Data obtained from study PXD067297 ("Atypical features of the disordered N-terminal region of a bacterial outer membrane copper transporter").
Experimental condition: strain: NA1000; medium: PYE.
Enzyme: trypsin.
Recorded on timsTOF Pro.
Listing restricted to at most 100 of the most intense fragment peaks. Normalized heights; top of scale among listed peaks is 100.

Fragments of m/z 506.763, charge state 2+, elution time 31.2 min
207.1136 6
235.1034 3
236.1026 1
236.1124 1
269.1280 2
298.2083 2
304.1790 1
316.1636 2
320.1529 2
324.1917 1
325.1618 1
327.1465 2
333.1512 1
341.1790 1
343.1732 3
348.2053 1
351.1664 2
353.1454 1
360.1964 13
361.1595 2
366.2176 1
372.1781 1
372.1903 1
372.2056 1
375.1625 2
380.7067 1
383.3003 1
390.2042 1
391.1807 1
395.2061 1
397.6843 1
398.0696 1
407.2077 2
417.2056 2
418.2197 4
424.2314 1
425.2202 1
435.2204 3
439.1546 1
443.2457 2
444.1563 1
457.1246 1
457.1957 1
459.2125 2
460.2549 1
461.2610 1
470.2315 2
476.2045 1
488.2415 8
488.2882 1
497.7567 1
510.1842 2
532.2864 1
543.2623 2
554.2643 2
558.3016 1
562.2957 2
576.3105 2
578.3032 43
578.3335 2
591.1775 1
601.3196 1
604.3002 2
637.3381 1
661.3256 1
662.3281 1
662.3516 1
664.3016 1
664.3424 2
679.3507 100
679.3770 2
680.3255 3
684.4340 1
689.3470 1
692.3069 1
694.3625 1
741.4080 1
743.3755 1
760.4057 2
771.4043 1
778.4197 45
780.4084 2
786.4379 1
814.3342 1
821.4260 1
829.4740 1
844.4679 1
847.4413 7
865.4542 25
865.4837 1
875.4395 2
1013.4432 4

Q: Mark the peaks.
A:
y(3) +GQR 360.20
y(5) +AF 578.30
y(6) +T 679.35
y(7) +V 778.42
y(8) +S 865.45
b(2) +FS 235.10
b(4) +VT 435.22
y(3)-17 343.17
y(6)-17 662.33
y(7)-18 760.41
y(7)-18^2 380.71
y(8)-18 847.44
y(8)-18^2 424.23
b(3)-18 316.16
b(4)-18 417.21
b(5)-18 488.24
a(2) 207.11
precursor-18^2 497.76

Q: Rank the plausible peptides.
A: {"FSVTAFGQR": "99%"}